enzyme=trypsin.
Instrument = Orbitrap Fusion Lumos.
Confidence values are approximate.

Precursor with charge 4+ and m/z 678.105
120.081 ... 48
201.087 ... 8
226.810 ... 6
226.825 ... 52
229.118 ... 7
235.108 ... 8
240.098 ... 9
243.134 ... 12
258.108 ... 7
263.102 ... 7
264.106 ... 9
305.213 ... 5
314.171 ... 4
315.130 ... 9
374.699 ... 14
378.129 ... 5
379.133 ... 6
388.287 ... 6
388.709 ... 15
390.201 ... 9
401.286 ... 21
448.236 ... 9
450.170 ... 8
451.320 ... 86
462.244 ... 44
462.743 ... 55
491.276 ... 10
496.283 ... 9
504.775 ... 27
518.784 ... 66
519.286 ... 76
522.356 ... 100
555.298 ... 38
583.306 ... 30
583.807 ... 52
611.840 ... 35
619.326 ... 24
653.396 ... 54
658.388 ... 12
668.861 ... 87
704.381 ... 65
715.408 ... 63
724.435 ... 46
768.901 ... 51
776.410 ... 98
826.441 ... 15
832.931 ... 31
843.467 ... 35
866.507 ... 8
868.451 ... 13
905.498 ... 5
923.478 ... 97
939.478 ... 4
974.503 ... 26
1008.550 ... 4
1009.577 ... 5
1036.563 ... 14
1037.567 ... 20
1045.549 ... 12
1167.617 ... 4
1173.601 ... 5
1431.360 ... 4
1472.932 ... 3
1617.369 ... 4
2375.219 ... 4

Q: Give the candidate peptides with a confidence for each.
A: [TMTpro]-RGDDFITLNAEQAMQGAADILR, 99%

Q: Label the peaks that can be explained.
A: b9++ 668.86, b10++ 704.38, y7+ 715.41, b11++ 768.90, immonium F 120.08, b7++ 555.30, y8+ 843.47, b8++ 611.84, b12++ 832.93, b6++ 504.78, y9+ 974.50, y3+ 401.29, y8-NH3+ 826.44, b4++ 374.70, b13++ 868.45, y10+ 1045.55, y6+ 658.39, b5++ 448.24, int(NAE) 315.13, int(AAD) 258.11, tag ion 305.21, int(DDF) 378.13, y11+ 1173.60, b6+ 1008.55
Apparently also in the isolation window: [TMTpro]-DAGLDFIEAAAMAK[TMTpro], charge 3, m/z 677.71; its peaks: y1+ 451.32, b2+ 491.28, y2+ 522.36, y3+ 653.40, y4+ 724.44, b5+ 776.41, y6+ 866.51, b6+ 923.48, b7+ 1036.56